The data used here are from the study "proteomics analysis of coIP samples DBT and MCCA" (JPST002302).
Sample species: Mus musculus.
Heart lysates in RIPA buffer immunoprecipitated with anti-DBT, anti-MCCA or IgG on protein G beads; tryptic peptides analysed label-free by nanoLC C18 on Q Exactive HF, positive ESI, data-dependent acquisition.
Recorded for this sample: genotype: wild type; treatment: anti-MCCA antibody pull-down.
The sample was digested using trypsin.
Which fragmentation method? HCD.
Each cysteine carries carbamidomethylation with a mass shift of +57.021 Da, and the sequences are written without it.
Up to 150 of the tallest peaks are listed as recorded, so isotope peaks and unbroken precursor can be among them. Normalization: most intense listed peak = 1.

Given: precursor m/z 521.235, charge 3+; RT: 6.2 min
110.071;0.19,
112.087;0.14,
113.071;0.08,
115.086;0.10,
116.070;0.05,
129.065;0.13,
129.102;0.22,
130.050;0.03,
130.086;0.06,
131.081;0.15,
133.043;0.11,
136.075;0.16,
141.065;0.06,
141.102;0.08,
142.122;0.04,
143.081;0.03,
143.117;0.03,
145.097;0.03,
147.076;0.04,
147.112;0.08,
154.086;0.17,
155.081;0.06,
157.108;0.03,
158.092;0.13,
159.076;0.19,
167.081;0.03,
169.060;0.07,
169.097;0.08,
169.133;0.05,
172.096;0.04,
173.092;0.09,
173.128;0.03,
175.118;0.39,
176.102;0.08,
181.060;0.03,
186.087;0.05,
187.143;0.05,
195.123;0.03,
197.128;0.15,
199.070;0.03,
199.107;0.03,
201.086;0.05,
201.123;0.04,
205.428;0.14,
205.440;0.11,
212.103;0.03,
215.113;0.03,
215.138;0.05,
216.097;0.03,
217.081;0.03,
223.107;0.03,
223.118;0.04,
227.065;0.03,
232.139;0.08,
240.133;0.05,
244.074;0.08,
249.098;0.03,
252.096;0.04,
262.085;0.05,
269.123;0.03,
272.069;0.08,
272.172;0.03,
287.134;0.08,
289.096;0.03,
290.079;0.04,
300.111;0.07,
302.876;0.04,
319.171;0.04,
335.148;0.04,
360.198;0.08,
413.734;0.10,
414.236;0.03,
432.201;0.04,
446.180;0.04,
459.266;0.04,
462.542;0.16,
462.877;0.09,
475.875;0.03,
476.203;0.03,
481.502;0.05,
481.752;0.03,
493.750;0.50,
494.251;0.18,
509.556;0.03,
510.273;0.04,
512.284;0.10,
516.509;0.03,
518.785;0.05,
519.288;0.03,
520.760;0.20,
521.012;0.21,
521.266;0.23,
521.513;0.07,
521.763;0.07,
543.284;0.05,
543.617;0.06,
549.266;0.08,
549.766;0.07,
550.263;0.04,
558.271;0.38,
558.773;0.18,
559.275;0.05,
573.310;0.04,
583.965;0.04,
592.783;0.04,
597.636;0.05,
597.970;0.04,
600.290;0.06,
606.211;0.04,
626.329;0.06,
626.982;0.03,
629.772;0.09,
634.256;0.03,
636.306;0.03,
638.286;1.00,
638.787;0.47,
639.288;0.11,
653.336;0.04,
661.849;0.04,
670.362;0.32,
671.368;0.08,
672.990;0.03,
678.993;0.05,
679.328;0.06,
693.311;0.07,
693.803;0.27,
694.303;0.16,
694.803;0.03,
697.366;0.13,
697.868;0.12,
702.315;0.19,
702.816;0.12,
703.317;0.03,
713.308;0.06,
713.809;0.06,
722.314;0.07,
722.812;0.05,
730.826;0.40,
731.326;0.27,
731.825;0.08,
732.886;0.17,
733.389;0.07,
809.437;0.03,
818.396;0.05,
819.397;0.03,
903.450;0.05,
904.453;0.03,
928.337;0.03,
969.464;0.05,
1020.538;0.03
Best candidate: TGQCECRPNVQGR 99%
Elemental formula: C59H100N24O22S2
Intensity explained: 54%
Backbone bonds with an ion: 12 of 12
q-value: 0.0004
Protein: Laminin subunit alpha-2 (Lama2, Q60675)
Protein positions: 930-942
Protein's organism: Mus musculus
Neutral mass: 1560.683 Da
Residues the ladder does not order: none
Interpreted peaks: 638.286 (y10++), 493.750 (y8++), 638.787 (y10++ M+1), 730.826 (y12++), 175.118 (y1), 558.271 (y9++), 670.362 (y6), 731.326 (y12++ M+1), 693.803 (y11-NH3++), 702.315 (y11++), 159.076 (b2), 558.773 (y9++ M+1), 494.251 (y8++ M+1), 694.303 (y11-NH3++ M+1), 131.081 (a2), 112.087 (R-NH3 immonium), 158.092 (y1-NH3), 702.816 (y11++ M+1), 639.288 (y10++ M+2), 133.043 (C(cam) immonium), 413.734 (y7++), 629.772 (y10-NH3++), 731.825 (y12++ M+2), 360.198 (y3), 549.266 (y9-H2O++), 272.069 (internal CE-H2O), 671.368 (y6 M+1), 232.139 (y2), 287.134 (b3), 549.766 (y9-H2O++ M+1), 693.311 (y11-H2O++), 722.314 (y12-NH3++), 141.065 (b2-H2O), 722.812 (y12-NH3++ M+1), 969.464 (y8-NH3), 186.087 (internal GQ), 262.085 (internal CE-CO), 559.275 (y9++ M+2), 653.336 (y6-NH3), 573.310 (y5), 290.079 (internal CE), 459.266 (y4), 606.211 (internal CECR), 446.180 (internal ECR), 550.263 (y9-H2O++ M+2), 212.103 (internal PN), 157.108 (y1-H2O), 269.123 (b3-H2O), 289.096 (internal QC), 215.113 (y2-NH3), 703.317 (y11++ M+2), 694.803 (y11-NH3++ M+2), 414.236 (y7++ M+1), 809.437 (y7-NH3)